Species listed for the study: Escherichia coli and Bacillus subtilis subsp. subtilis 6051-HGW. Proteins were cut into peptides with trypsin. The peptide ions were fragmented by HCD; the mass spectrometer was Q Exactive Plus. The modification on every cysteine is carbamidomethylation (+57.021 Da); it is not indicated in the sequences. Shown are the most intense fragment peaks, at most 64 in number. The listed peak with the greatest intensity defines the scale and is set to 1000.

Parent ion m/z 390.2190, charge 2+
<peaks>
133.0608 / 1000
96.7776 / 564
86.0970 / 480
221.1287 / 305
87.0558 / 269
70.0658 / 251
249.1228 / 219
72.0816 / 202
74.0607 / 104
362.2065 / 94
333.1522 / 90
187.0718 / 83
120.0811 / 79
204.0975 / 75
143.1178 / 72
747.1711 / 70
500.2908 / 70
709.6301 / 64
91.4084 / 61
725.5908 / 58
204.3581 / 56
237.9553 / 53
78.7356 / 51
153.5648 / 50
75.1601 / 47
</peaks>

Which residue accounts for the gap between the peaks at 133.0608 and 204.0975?
The spacing of 71.0367 matches alanine (A), whose residue mass is 71.0371.

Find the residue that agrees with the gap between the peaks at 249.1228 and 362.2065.
Spacing 113.0837 -> leucine or isoleucine (L/I), residue mass 113.0841.

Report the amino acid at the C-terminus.
N, that is, asparagine.

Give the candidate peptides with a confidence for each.
TFLLTAN (prob. 0.95)

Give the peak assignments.
a1: 74.0607
Imm-L/I: 86.0970
Imm-N: 87.0558
Imm-F: 120.0811
y1: 133.0608
y2-NH3: 187.0718
y2: 204.0975
a2: 221.1287
b2: 249.1228
b3: 362.2065

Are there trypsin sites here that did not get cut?
None present.

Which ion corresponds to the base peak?
That peak, m/z 133.0608, is y1: the last residue (N), charge 1+.

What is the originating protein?
Catecholate siderophore receptor Fiu (fiu, Q8X7W7, Escherichia coli), residues 751 to 757.

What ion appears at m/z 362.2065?
The peak at m/z 362.2065 comes from b3, that is, the first 3 residues (TFL), charge 1+.